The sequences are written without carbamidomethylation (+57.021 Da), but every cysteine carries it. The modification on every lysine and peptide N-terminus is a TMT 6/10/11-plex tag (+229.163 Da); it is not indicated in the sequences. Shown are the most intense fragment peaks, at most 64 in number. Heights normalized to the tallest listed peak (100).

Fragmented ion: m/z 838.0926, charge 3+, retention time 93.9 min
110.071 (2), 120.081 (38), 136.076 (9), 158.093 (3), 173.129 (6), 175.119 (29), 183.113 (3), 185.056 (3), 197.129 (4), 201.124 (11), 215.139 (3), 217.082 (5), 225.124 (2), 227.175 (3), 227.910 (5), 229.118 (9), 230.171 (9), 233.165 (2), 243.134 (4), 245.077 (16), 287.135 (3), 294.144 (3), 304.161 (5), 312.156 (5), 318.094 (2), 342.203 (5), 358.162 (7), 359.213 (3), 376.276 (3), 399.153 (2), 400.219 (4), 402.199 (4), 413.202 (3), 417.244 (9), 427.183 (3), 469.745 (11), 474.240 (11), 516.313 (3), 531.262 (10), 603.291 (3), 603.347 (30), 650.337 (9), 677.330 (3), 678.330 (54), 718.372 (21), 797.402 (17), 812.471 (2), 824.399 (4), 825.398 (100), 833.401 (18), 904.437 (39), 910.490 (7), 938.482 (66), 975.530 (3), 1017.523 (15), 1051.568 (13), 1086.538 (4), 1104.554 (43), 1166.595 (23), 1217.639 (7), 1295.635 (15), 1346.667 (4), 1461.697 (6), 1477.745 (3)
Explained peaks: 120.081 is imm F, 158.093 is y(1)-NH3, 173.129 is int IS-CO, 175.119 is y(1), 183.113 is int IS-H2O, 201.124 is int IS, 215.139 is int EI-CO, 217.082 is int DE-CO, 225.124 is int EI-H2O, 227.175 is int LL, 229.118 is int LD, 230.171 is intact tag, 243.134 is int EI, 245.077 is int DE, 287.135 is y(2)-NH3, 304.161 is y(2), 318.094 is int DDS, 342.203 is int LLD, 358.162 is int LDE, 359.213 is b(1), 400.219 is y(3)-NH3, 417.244 is y(3), 474.240 is b(2), 516.313 is y(4), 531.262 is b(3), 603.347 is y(5), 650.337 is a(4), 678.330 is b(4), 718.372 is y(6), 797.402 is a(5), 825.398 is b(5), 833.401 is y(7), 904.437 is y(8), 910.490 is a(6), 938.482 is b(6), 1017.523 is y(9), 1051.568 is b(7), 1086.538 is y(10)-H2O, 1104.554 is y(10), 1166.595 is b(8), 1217.639 is y(11), 1295.635 is b(9), 1461.697 is y(13), 1477.745 is b(11)-H2O
Proposed peptides:
* EDGFFLLDEISLADDSVLER, probability 0.99
Calculated mass: 2511.2584 Da; Precursor mass error: -0.9 ppm; Matched intensity: 90%; Bond coverage: 19 of 19; Protein: Midasin (MDN1, Q9NU22); Location: 1461-1480; Observed mass: 2511.256 Da; Order not fixed by the main ion series: none

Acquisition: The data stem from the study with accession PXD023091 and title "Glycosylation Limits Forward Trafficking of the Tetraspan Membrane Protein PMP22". The sample originates from Homo sapiens. Proteins were digested with trypsin. Precursors were fragmented using HCD.